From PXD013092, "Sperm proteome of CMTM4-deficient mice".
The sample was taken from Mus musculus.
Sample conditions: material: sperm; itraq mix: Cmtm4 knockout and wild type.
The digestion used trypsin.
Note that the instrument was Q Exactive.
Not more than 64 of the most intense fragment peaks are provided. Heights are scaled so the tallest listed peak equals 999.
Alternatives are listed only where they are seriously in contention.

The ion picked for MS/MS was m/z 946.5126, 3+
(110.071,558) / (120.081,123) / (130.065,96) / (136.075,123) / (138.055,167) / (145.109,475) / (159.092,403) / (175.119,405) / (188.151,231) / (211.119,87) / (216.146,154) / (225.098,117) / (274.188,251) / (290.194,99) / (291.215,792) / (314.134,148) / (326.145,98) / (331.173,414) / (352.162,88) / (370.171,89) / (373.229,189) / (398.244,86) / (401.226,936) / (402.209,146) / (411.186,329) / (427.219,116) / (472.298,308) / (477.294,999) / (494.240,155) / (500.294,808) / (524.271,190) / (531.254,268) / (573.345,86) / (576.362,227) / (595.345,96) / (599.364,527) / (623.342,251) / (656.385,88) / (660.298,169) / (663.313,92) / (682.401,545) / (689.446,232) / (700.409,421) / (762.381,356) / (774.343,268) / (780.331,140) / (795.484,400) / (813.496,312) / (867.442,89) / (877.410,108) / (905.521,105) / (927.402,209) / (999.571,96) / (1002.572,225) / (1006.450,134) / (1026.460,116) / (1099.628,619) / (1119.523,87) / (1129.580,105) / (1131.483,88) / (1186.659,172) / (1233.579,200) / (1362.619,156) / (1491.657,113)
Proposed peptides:
  [iTRAQ4plex]-AGQVVTIWASGAGATHSPPTDLVWK[iTRAQ4plex] (confidence 0.99)
Modified residues: an iTRAQ 4-plex tag on the N-terminus and an iTRAQ 4-plex tag on K25 | Molecular formula: C124[13C]6H201N33[15N]2O36 | Bonds covered: 15 of 24 | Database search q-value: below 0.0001 | Source protein: Prelamin-A/C (Lmna, P48678) | Taxon: Mus musculus | Neutral mass: 2836.516 Da | Order not shown by the fragments: G2-Q3, A9-H16, T20-D21
Peak labels: 110.071 [immonium H], 145.109 [cleaved tag], 159.092 [immonium W], 188.151 [a1], 216.146 [b1], 225.098 [internal HS], 274.188 [y1-NH3], 291.215 [y1], 314.134 [internal PTD], 326.145 [internal THS], 373.229 [a3], 401.226 [b3], 411.186 [internal PPTD], 427.219 [internal PTDL], 472.298 [a4], 477.294 [y2], 500.294 [b4], 524.271 [internal PPTDL], 576.362 [y3], 599.364 [b5], 623.342 [internal PPTDLV], 682.401 [b6-H2O], 689.446 [y4], 700.409 [b6], 795.484 [b7-H2O], 813.496 [b7], 905.521 [y6], 999.571 [b8], 1002.572 [y7], 1099.628 [y8], 1186.659 [y9]